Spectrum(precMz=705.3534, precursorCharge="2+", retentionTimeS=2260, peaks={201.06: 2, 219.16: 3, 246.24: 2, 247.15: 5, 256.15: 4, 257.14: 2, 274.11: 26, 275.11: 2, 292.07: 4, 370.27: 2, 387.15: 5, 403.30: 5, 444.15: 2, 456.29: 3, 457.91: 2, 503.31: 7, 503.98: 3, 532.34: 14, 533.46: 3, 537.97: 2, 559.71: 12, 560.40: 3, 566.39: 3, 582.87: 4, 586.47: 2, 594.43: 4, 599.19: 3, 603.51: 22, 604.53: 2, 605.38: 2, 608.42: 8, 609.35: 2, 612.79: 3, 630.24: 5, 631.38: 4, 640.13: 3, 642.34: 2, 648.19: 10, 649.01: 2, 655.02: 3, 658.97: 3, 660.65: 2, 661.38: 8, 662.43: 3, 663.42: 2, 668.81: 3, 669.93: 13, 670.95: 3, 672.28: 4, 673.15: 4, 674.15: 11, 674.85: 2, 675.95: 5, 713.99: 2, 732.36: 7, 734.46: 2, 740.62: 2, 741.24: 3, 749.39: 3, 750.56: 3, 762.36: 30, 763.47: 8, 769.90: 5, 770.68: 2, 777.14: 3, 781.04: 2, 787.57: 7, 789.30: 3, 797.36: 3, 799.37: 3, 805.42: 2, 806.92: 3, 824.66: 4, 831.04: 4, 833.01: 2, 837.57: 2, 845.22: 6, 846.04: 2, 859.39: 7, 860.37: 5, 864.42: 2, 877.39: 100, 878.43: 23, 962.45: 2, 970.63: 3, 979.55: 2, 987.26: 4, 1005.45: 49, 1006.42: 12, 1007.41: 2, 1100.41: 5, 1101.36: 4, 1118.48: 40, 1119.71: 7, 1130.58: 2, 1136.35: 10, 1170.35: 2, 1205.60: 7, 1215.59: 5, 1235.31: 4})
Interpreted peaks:
256.15  y2-H2O
274.11  y2 or b2-H2O
292.07  b2
387.15  b3-H2O
403.30  y3
532.34  y4
559.71  y9^2 or b9-H2O^2
603.51  y10^2
630.24  b5-H2O
648.19  b5
649.01  b5+i
661.38  y5
662.43  y5+i
732.36  b6-NH3
749.39  b6
762.36  y6
763.47  y6+i
859.39  y7-H2O
877.39  y7
1005.45  y8
1006.42  y8+i
1118.48  y9
1136.35  b9
1205.60  y10
Best hit: [+57.0215]-FSLKDTEEEVR [good]
PTMs: carbamidomethylation on the N-terminus
Molecular formula: C60H96N16O23
Calculated monoisotopic mass: 1408.6834 Da
Error: +6.3 ppm
Explained intensity: 59%
Bond coverage: 9 of 10
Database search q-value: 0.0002
Protein: Ryanodine receptor 2 (Ryr2, E9Q401)
Organism: Mus musculus

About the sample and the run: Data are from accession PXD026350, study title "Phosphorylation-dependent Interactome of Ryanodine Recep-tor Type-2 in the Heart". The sample derives from Mus musculus. Conditions of this sample: material: heart ventricle lysate. Digestion: trypsin. Precursors were fragmented using CID; instrument: LTQ Orbitrap Discovery. Low-resolution MS/MS; allow 0.5 m/z on fragment masses.